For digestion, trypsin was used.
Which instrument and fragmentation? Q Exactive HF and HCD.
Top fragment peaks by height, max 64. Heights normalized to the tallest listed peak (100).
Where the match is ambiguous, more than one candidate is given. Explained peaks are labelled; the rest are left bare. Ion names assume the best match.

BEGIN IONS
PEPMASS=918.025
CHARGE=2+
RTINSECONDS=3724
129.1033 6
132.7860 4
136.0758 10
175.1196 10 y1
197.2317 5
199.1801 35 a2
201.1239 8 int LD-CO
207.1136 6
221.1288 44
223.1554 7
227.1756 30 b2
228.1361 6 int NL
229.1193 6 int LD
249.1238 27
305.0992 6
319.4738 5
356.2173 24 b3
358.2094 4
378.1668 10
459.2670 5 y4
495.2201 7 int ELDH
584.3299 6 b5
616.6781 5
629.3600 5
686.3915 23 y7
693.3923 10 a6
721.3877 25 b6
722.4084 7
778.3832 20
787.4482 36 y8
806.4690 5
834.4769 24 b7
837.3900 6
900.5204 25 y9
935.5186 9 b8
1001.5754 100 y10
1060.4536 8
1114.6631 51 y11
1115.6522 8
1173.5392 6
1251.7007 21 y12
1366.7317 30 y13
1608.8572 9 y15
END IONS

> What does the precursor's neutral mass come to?
By the relation M = (m/z − 1.00728) × 2, M is 1834.035 Da.

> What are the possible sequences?
IIELDHLTITGAVNLGR
Conf.: 99%
Competing matches: none close